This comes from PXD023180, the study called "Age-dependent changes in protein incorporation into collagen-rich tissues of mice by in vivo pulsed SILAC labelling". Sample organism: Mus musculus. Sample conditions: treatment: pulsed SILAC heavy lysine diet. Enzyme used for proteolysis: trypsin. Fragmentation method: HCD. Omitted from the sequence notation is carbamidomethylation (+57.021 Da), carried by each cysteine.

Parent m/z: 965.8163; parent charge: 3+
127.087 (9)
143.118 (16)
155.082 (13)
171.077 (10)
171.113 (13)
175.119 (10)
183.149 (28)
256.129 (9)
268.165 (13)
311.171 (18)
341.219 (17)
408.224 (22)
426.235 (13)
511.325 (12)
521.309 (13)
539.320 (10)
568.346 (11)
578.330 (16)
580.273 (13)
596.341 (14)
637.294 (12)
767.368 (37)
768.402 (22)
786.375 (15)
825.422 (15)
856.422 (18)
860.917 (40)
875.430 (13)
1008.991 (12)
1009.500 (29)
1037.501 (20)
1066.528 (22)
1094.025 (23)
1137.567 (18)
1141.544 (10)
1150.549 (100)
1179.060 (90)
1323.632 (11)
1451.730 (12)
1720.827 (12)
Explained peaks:
175.119 → y1 +R
768.402 → y8
825.422 → y9 +G
1009.500 → y11 +PS
1066.528 → y12 +G
1137.567 → y13 +A
1323.632 → y15 +GE
1451.730 → y16 +K
1720.827 → y19 +PGD
860.917 → y19 2+
1008.991 → y23 2+
1037.501 → y24 2+ +G
1094.025 → y25 2+ +P[Oxidation]
1150.549 → y26 2+ +P[Oxidation]
1179.060 → y27 2+ +G
875.430 → y30 3+ +GPI
171.113 → b2 +GL
426.235 → b5 +TGP
539.320 → b6 +I
596.341 → b7 +G
1141.544 → y26-H2O 2+
311.171 → b4-H2O
408.224 → b5-H2O
521.309 → b6-H2O
578.330 → b7-H2O
143.118 → a2
511.325 → a6
568.346 → a7
127.087 → internal GP-CO
155.082 → internal GP
171.077 → internal GP[Oxidation]
256.129 → internal TGP
268.165 → internal GPI
Match: GLTGPIGP[Oxidation]P[Oxidation]GPAGAPGDKGEAGPSGPP[Oxidation]GPTGAR (65%)
Observed mass: 2894.427 Da